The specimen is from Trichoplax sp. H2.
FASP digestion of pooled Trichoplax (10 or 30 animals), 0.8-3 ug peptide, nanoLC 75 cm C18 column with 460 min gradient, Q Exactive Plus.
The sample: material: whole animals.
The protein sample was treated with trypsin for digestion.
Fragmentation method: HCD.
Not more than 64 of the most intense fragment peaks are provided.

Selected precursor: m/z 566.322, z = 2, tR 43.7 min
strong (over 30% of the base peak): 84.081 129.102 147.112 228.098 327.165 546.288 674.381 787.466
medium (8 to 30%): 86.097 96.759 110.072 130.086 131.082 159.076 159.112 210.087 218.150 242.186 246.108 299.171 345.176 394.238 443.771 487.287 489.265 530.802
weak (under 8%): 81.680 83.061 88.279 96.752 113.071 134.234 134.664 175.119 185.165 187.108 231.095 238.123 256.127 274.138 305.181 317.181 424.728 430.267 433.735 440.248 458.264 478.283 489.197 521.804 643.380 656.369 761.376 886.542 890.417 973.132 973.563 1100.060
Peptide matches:
- ASSVLKGPSSAK	99%
Modified residues: none; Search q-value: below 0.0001
Ion assignments: {"imm K-NH3": 84.081, "imm L/I": 86.097, "y1-H2O": 129.102, "y1-NH3": 130.086, "a2": 131.082, "y1": 147.112, "b2": 159.076, "internal SV-CO": 159.112, "internal SV": 187.108, "y2": 218.150, "b3-H2O": 228.098, "internal LK": 242.186, "b3": 246.108, "internal SSV-H2O": 256.127, "internal SSV": 274.138, "y3": 305.181, "a4": 317.181, "b4-H2O": 327.165, "b4": 345.176, "y8++": 394.238, "a5": 430.267, "b5-H2O": 440.248, "y9++": 443.771, "b5": 458.264, "y10-H2O++": 478.283, "y10++": 487.287, "y5": 489.265, "y11++": 530.802, "y6": 546.288, "b7": 643.380, "y7-H2O": 656.369, "y7": 674.381, "y8": 787.466, "y9": 886.542, "y10": 973.563}